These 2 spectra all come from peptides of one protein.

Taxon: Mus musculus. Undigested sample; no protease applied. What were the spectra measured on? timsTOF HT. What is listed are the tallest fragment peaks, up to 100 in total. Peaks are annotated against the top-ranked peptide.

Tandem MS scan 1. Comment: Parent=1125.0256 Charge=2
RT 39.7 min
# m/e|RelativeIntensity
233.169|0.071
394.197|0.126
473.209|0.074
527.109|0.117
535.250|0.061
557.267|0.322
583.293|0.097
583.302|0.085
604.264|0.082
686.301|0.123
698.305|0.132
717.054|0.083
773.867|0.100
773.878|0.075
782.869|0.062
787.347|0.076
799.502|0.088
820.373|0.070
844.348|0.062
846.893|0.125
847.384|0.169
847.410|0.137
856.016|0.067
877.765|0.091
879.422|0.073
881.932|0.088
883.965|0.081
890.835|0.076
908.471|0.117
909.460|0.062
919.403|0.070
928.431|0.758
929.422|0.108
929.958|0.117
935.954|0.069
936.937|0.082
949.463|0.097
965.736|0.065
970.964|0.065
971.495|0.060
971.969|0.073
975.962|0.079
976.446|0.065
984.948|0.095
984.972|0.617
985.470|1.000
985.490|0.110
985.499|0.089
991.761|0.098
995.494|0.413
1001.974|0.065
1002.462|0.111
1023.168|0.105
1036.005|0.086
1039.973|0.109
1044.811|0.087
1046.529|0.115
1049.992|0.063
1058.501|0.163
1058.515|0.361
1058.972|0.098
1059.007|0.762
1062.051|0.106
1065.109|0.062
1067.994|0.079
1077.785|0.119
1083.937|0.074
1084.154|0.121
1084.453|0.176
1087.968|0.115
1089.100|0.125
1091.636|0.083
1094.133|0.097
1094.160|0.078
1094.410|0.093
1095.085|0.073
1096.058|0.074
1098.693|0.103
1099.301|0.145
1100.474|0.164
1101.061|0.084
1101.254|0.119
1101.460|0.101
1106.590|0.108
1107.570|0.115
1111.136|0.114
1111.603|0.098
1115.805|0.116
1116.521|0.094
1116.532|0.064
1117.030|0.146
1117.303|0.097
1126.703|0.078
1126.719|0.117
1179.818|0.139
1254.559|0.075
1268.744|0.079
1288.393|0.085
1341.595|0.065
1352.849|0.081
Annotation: {"394.197": "y3 +LFD", "557.267": "y4 +Y", "686.301": "y5 +E", "787.347": "y6 +T", "1100.474": "y9 +PTD", "1254.559": "y11 +PG", "1341.595": "y12 +S", "1039.973": "y18^2+", "583.302": "b5", "908.471": "b8 +PEV", "995.494": "b9 +S", "846.893": "b16^2+", "928.431": "b17^2+ +Y", "984.972": "b18^2+ +L", "1058.501": "b19^2+ +F", "773.867": "b15-17^2+", "975.962": "b18-18^2+", "976.446": "b18-17^2+", "1049.992": "b19-17^2+", "1116.521": "precursor-17^2+", "985.470": "b18^2+ isotope", "1117.030": "precursor-17^2+ isotope"}
Match: AVQFHPEVSPGPTDTEYLFD
Confidence: 0.99

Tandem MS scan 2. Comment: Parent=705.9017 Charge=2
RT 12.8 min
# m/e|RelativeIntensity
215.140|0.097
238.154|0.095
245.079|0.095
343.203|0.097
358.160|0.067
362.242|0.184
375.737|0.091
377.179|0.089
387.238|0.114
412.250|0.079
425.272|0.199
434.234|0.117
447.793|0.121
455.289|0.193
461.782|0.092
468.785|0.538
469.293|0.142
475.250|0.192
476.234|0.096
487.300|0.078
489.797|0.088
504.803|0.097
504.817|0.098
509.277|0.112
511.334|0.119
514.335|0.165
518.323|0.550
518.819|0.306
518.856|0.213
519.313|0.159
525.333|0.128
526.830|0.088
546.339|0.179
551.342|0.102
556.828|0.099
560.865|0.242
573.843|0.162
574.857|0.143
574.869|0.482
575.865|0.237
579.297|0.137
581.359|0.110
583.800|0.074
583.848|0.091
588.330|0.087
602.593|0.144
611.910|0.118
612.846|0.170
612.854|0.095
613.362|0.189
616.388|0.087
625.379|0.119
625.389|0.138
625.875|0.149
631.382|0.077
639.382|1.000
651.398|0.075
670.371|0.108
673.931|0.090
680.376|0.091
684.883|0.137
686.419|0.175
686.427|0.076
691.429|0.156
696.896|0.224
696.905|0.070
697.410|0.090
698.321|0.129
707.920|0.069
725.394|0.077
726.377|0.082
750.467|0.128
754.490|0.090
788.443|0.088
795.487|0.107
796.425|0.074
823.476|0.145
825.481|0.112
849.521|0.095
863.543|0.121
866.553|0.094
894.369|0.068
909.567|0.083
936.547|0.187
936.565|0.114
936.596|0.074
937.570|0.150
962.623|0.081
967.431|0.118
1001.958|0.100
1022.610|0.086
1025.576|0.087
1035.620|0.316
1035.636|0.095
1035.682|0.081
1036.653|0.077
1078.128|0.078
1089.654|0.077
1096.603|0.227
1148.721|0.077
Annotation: {"588.330": "y5", "725.394": "y6 +H", "796.425": "y7 +A", "1025.576": "y9 +KT", "1096.603": "y10 +A", "612.854": "y11^2+ +K", "514.335": "b5", "686.419": "b7 +TA", "823.476": "b8 +H", "412.250": "b8^2+", "936.565": "b9 +I", "468.785": "b9^2+", "1035.636": "b10 +V", "518.323": "b10^2+", "1148.721": "b11 +L", "574.857": "b11^2+", "639.382": "b12^2+ +E", "245.079": "y2-18", "358.160": "y3-18", "795.487": "a8", "696.896": "precursor-18^2+", "455.289": "internal-IVLE"}
Match: SVKAKTAHIVLED
Confidence: 0.99

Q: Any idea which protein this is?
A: Carbamoyl-phosphate synthase [ammonia], mitochondrial (Cps1, Q8C196).

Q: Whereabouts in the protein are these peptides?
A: SVKAKTAHIVLED (40-52), AVQFHPEVSPGPTDTEYLFD (373-392).

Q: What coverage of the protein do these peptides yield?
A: covered=33; length=1500 residues; coverage=2%